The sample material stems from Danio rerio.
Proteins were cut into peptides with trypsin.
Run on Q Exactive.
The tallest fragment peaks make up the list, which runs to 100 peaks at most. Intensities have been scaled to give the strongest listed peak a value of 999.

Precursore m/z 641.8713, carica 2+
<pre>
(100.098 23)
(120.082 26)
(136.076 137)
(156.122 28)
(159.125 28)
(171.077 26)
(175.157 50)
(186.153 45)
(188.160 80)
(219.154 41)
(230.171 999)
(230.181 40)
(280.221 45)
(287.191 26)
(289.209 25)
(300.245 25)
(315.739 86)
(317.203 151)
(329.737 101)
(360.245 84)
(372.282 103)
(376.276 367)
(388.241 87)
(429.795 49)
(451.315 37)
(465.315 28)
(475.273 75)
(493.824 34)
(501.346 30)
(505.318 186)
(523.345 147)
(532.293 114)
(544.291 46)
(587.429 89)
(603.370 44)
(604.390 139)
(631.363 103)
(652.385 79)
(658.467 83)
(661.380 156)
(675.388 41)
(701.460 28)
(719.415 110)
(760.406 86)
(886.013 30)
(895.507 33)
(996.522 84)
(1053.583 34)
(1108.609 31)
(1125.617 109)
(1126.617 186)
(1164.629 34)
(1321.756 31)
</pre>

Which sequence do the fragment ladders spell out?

Precursor at m/z 641.8713 and 2+, hence neutral mass 1281.728 Da.

y series, read from the C-terminus, beginning at water plus a proton (19.018):
y1 376.276: +357.258 = K(+229.16)
y2 523.345: +147.069 = F
y3 652.385: +129.040 = E
y 895.507: +243.122 = possibly R + S
Whole peptide (MH+) minus the last y ion: 387.23 = possibly A + S, or G + T, after taking off the terminal +229.16

b series, reading in from the N-terminus, initial value a proton (1.007):
b1 317.203: +316.196 = S with the terminal +229.16
b2 388.241: +71.038 = A
b3 475.273: +87.032 = S
b4 532.293: +57.020 = G
b5 631.363: +99.070 = V
b6 760.406: +129.043 = E
Gap between the last b ion and the whole peptide (MH+, less water): 504.32 = possibly F + K(+229.16)

Answer: the peptide is (tmt)-SASGVEFK(tmt), with calculated mass 1281.733 Da.

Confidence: very high, 99%
What each peak is:
376.276 → y1
523.345 → y2
652.385 → y3
895.507 → y6
317.203 → b1
388.241 → b2
475.273 → b3
532.293 → b4
631.363 → b5
760.406 → b6
289.209 → a1
360.245 → a2
603.370 → a5
120.082 → F immonium
230.171 → intact tag
Probable co-eluting peptide: (tmt)-K(tmt)ALSAGGYDVEK(tmt)/3 at m/z 642.38, with y2 505.318, y3 604.390, b2 658.467, y4 719.415, y7 996.522, b9 1321.756